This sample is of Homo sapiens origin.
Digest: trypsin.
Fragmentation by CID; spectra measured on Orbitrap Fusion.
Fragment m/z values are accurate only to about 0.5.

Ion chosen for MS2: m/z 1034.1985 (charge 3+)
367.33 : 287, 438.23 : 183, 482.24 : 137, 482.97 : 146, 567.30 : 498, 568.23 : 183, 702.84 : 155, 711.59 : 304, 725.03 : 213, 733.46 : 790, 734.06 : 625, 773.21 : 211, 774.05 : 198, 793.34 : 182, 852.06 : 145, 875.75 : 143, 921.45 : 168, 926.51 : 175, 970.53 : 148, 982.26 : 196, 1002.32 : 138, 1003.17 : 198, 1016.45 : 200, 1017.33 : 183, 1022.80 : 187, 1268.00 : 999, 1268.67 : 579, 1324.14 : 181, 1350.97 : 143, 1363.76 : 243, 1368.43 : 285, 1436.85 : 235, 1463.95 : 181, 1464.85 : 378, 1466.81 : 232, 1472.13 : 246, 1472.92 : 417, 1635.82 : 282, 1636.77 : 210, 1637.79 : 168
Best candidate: [+229.1629]-HAEPEQNWEAVDGSQTETEK[+229.1629]K[+229.1629]
Match confidence: firm, 99%
Chemical formula: C125[13C]12H213N32[15N]3O46 | Calculated monoisotopic mass: 3099.5718 Da | Mass error: +0.6 ppm | Intensity explained: 39% | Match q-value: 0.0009 | Organism: Homo sapiens | Precursor neutral mass: 3099.574 Da | Residues whose order the peaks leave open: P4-E5, N7-A10, V11-D12, G13-E17, T18-E19
Peak labels:
367.33	b1
438.23	b2
482.24	y4 2+
567.30	b3
568.23	b3 isotope
711.59	b10 2+
733.46	y2
793.34	b5
921.45	b6
1268.00	y18 2+
1635.82	b12
1636.77	b12 isotope